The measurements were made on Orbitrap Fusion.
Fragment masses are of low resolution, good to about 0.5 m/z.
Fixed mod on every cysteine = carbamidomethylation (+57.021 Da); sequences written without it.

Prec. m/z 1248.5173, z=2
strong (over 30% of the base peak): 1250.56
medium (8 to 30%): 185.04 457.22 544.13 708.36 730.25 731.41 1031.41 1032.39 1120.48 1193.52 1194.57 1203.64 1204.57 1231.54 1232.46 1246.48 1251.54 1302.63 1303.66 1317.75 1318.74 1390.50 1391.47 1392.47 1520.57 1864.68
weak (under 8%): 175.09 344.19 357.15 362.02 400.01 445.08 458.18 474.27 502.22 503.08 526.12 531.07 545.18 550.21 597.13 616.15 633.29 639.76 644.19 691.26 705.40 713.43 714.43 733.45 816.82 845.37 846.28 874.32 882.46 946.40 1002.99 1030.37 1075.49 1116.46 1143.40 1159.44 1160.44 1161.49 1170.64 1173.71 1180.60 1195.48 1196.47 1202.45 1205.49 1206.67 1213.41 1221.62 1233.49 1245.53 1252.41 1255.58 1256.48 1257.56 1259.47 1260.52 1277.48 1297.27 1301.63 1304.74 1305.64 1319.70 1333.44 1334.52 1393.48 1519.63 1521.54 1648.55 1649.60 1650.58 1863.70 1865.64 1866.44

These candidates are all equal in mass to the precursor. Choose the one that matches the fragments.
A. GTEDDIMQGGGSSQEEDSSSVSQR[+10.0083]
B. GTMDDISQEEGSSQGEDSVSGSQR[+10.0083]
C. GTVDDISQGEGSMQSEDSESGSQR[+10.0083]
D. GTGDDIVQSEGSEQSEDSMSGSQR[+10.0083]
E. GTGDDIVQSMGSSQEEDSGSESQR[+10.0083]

GTMDDISQEEGSSQGEDSVSGSQR[+10.0083] (B). b and y ions matched to peaks: 3 for A, 16 for B, 6 for C, 5 for D and 3 for E.

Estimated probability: 0.99
Identified fragments: 185.04: y1; 400.01: y3; 457.22: y4; 544.13: y5; 730.25: y7; 845.37: y8; 1031.41: y10; 1159.44: y11; 1246.48: y12; 1333.44: y13; 1390.50: y14; 1519.63: y15; 1648.55: y16; 1863.70: y18; 633.29: b6; 1250.56: b12; 526.12: y5-H2O; 502.22: b5-H2O; 545.18: y5 isotope; 1032.39: y10 isotope; 1251.54: b12 isotope; 1334.52: y13 isotope; 1520.57: y15 isotope; 1649.60: y16 isotope